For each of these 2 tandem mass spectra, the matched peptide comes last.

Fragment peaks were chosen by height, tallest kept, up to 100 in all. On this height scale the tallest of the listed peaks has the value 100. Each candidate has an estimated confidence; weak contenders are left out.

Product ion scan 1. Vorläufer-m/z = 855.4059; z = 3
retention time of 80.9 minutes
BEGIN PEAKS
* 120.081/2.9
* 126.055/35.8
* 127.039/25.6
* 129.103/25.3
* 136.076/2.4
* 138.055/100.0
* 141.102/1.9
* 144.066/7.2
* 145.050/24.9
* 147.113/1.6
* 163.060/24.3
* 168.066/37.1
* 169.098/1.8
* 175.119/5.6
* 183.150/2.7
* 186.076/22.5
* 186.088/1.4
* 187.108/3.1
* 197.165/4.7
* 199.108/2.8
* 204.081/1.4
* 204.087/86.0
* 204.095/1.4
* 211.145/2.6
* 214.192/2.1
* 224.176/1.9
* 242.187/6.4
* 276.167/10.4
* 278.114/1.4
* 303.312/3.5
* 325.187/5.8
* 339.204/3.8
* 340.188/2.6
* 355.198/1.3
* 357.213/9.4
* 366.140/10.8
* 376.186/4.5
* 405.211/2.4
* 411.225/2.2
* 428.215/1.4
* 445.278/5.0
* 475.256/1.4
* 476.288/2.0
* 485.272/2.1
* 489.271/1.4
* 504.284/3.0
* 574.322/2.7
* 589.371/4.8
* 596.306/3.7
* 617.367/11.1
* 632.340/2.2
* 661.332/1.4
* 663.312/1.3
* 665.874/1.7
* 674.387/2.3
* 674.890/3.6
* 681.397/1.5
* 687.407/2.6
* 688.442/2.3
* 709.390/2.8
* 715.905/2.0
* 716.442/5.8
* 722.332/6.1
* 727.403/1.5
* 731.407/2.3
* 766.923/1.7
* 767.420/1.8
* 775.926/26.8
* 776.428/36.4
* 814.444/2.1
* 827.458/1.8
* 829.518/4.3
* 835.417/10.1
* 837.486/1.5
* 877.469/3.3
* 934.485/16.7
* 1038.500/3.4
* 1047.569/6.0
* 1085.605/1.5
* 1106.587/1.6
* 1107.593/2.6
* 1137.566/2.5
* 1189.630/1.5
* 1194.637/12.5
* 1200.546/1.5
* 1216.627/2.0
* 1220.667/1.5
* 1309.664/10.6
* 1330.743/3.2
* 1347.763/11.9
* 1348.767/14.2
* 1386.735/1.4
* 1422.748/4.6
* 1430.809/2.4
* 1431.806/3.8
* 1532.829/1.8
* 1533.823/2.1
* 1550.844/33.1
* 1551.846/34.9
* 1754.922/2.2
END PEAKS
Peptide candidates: {"KLDFIVLN[Glycan:HexNAc2Hex5]ETR": "90%"}
Modified residues: an N-glycan of composition HexNAc2Hex5 on N8
Precursor error: +6.7 ppm
Bond coverage: 9 of 10
Protein's organism: Mus musculus
Order taken from the database: K1-L2
Explained peaks: 175.12 -> y1+ | 276.17 -> y2+ | 405.21 -> y3+ | 632.34 -> y5+ | 731.41 -> y6+ | 1106.59 -> y9+ | 242.19 -> b2+ | 357.21 -> b3+ | 504.28 -> b4+ | 617.37 -> b5+ | 716.44 -> b6+ | 829.52 -> b7+ | 827.46 -> y7-NH3+ | 224.18 -> b2-H2O+ | 339.20 -> b3-H2O+ | 340.19 -> b3-NH3+ | 214.19 -> a2+ | 476.29 -> a4+ | 589.37 -> a5+ | 688.44 -> a6+ | 138.06 -> HexNAc fragment | 144.07 -> HexNAc fragment | 168.07 -> HexNAc-2H2O | 186.08 -> HexNAc-H2O | 204.09 -> HexNAc | 366.14 -> HexHexNAc | 674.39 -> Y0++ | 775.93 -> Y1++ | 877.47 -> Y2++ | 1347.76 -> Y0+ | 1550.84 -> Y1+ | 376.19 -> int(LDF) | 475.26 -> int(DFIV) | 489.27 -> int(LDFI) | 120.08 -> immonium F | 674.89 -> Y0++ isotope | 776.43 -> Y1++ isotope | 1348.77 -> Y0+ isotope | 1551.85 -> Y1+ isotope

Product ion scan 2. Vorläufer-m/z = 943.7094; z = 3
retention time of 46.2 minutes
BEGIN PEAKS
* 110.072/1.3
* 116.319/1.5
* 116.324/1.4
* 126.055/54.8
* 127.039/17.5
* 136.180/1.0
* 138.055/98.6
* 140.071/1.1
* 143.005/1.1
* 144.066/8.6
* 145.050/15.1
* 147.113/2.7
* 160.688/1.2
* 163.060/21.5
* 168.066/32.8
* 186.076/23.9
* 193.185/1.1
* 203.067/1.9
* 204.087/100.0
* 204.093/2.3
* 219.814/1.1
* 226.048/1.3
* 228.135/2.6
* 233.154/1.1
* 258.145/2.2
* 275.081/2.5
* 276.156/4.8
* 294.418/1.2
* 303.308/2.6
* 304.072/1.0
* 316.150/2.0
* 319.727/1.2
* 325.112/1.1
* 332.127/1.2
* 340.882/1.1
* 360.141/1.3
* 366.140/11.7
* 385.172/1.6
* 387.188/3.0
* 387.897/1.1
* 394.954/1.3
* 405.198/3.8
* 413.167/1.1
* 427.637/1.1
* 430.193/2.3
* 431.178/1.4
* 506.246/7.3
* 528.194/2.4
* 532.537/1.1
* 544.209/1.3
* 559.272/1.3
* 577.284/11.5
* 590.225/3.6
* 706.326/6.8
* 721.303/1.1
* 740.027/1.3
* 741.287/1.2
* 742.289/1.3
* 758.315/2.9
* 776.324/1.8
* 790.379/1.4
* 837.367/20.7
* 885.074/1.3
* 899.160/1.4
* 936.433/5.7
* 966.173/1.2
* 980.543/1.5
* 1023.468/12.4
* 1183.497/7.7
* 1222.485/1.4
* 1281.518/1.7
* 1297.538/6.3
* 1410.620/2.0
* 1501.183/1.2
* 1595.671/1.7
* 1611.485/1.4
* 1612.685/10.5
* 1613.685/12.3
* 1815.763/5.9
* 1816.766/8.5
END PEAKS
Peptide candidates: {"SDIN[Glycan:HexNAc2Hex5]C[Carbamidomethyl]SVMEATEEK": "90%"}
Modified residues: an N-glycan of composition HexNAc2Hex5 on N4 and carbamidomethylation on C5
Precursor error: +2.8 ppm
Bond coverage: 12 of 13
Protein's organism: Mus musculus
Order taken from the database: S1-D2
Explained peaks: 147.11 -> y1+ | 276.16 -> y2+ | 405.20 -> y3+ | 506.25 -> y4+ | 577.28 -> y5+ | 706.33 -> y6+ | 837.37 -> y7+ | 936.43 -> y8+ | 1023.47 -> y9+ | 1183.50 -> y10+ | 1297.54 -> y11+ | 1410.62 -> y12+ | 203.07 -> b2+ | 316.15 -> b3+ | 430.19 -> b4+ | 590.23 -> b5+ | 776.32 -> b7+ | 258.15 -> y2-H2O+ | 387.19 -> y3-H2O+ | 559.27 -> y5-H2O+ | 413.17 -> b4-NH3+ | 758.32 -> b7-H2O+ | 138.06 -> HexNAc fragment | 144.07 -> HexNAc fragment | 168.07 -> HexNAc-2H2O | 186.08 -> HexNAc-H2O | 204.09 -> HexNAc | 366.14 -> HexHexNAc | 528.19 -> Hex2HexNAc | 1612.69 -> Y0+ | 1815.76 -> Y1+ | 228.14 -> int(IN) | 275.08 -> int(NC[Carbamidomethyl]) | 332.13 -> int(MEA) | 360.14 -> int(TEE) | 431.18 -> int(EATE) | 1613.69 -> Y0+ isotope | 1816.77 -> Y1+ isotope

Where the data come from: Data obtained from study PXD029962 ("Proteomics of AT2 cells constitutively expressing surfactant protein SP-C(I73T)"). Sampled organism(s): Mus musculus. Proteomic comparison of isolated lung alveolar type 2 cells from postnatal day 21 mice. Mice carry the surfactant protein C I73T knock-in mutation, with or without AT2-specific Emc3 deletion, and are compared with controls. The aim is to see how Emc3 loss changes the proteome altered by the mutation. The sample was digested using trypsin. Which instrument and fragmentation? Q Exactive HF and HCD.